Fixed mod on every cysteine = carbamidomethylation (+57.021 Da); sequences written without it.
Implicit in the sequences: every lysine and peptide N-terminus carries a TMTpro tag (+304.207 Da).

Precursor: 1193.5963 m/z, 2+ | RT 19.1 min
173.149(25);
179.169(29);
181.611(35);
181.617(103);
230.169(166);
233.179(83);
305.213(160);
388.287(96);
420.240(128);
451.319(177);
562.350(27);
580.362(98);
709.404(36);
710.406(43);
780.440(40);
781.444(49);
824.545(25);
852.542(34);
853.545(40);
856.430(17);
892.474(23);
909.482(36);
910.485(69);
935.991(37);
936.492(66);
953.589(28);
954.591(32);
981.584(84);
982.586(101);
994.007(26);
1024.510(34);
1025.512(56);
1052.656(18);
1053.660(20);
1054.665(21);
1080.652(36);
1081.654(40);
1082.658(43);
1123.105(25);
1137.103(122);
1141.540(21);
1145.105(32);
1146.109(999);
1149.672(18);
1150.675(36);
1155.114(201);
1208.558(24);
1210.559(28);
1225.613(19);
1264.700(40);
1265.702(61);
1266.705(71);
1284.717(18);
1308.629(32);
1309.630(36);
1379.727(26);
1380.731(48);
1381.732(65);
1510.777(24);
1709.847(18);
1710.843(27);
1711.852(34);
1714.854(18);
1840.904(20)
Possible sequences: {"DKEVS(ph)DDEAEEK": 0.99}
Molecular formula: C79[13C]21H164N17[15N]6O40P
Monoisotopic mass: 2385.1770 Da
Precursor mass error: +0.4 ppm
Matched intensity: 34%
From protein: Heat shock protein HSP 90-alpha (HSP90AA1, P07900)
Taxon: Homo sapiens
Measured neutral mass: 2385.178 Da
Fragment assignments:
mz,ion
305.21,tag ion
420.24,b(1)
451.32,y(1)
562.35,y(2)-H2O
580.36,y(2)
709.40,y(3)
780.44,y(4)
824.55,a(2)
852.54,b(2)
909.48,y(5)
953.59,a(3)
954.59,a(3)+i
981.58,b(3)
982.59,b(3)+i
1024.51,y(6)
1052.66,a(4)
1053.66,a(4)+i
1054.67,a(4)+2i
1080.65,b(4)
1081.65,b(4)+i
1082.66,b(4)+2i
1149.67,b(5)-H3PO4
1208.56,y(8)-H3PO4
1264.70,b(6)-H3PO4
1265.70,b(6)-H3PO4+i
1266.71,b(6)-H3PO4+2i
1379.73,b(7)-H3PO4

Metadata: Source organism: Homo sapiens. Urea lysis, reduction/alkylation, LysC/trypsin digestion, TMT16 labelling, pooling, Fe-NTA phosphopeptide enrichment, StageTip desalting; hrMS2 on Orbitrap Eclipse (flow-through fractionated by basic reverse phase for RTS-SPS-MS3). enzyme=trypsin. Instrument used: Orbitrap Eclipse. Fragmentation used: HCD.